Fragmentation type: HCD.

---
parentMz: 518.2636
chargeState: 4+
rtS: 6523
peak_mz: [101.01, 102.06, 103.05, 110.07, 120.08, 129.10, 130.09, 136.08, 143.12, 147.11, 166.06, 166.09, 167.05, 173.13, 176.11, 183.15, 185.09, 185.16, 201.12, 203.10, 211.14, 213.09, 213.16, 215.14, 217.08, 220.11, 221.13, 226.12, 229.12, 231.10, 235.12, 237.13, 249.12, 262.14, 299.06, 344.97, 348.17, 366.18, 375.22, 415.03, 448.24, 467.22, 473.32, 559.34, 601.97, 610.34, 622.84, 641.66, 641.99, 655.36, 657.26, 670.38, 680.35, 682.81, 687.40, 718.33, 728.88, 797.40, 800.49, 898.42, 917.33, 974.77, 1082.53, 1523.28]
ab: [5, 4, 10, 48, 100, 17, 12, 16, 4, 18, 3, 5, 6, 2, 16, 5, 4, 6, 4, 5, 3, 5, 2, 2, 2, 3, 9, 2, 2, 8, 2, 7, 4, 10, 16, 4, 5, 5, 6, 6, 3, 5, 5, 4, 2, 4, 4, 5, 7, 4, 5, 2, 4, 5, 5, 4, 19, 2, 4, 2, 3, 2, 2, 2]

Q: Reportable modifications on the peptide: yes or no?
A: No, there is none to report.

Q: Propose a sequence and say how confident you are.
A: FTEVHPDYGSHIQALLDK
Confidence in the match: very high, 99%
Not ruled out: nothing close

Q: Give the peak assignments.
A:
F immonium 120.08
H immonium 110.07
y13 2+ 728.88
y1 147.11
y1-H2O 129.10
Y immonium 136.08
y1-NH3 130.09
y2 262.14
a2 221.13
int. TE 231.10
y17 3+ isotope 641.99
int. VH 237.13
y3 375.22
int. TEVH 467.22
int. EVH 366.18
int. PD 213.09
y17 3+ 641.66
int. TE-CO 203.10
int. PDYGSH 657.26
int. EVH-H2O 348.17
y6 687.40
int. PD-CO 185.09
y7 800.49
int. EV-CO 201.12
E immonium 102.06
y5 559.34
b2 249.12
y11 2+ 622.84
y12 2+ 680.35
int. HP 235.12
y14 2+ 797.40
int. EV 229.12
y6-NH3 670.38

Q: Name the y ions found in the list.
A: y1, y2, y3, y5, y6, y7, y11, y12, y13, y14 and y17.

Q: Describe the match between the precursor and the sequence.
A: Referenced to the computed m/z of 518.2627, the error is +1.7 ppm.